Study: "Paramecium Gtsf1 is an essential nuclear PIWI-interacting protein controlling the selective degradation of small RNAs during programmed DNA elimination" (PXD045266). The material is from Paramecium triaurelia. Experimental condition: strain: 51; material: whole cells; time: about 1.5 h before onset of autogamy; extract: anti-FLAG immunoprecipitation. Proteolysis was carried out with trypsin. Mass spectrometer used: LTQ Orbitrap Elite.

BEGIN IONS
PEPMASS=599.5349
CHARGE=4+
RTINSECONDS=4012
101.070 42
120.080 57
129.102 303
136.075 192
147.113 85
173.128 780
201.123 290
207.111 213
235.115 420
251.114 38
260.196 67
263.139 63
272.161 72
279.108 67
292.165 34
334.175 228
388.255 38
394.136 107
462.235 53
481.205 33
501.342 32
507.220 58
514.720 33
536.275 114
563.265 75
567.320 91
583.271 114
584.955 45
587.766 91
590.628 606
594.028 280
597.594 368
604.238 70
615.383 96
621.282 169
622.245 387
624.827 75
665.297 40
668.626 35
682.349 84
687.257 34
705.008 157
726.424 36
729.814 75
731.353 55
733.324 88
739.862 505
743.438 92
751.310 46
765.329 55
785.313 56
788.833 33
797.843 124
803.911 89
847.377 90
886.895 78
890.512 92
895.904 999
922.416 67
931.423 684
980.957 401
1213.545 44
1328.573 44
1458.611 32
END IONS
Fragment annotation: 147.113 = y1 +K | 462.235 = y3 +EW | 1213.545 = y9 | 1328.573 = y10 +D | 733.324 = y11²⁺ +H | 797.843 = y12²⁺ +E | 847.377 = y13²⁺ +V | 895.904 = y14²⁺ +P | 931.423 = y15²⁺ +A | 621.282 = y15³⁺ | 980.957 = y16²⁺ +V | 201.123 = b2 +TV | 272.161 = b3 +A | 129.102 = y1-H2O | 788.833 = y12-H2O²⁺ | 886.895 = y14-H2O²⁺ | 922.416 = y15-H2O²⁺ | 173.128 = a2 | 263.139 = internal YV | 334.175 = internal VAY | 481.205 = internal VEHD | 101.070 = Q immonium | 136.075 = Y immonium
Likeliest peptide: TVAYVAPVEHDHQEEIDEWK
Probability: 99%
Also possible: none found
Mods: none
Formula: C107H155N27O36
Monoisotopic mass: 2394.1128 Da
Precursor error: -1.0 ppm
Matched intensity: 50%
Bonds covered: 12 of 19
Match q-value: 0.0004
Precursor neutral mass: 2394.110 Da
Residues the ladder does not order: T1-V2, H12-D17, E18-W19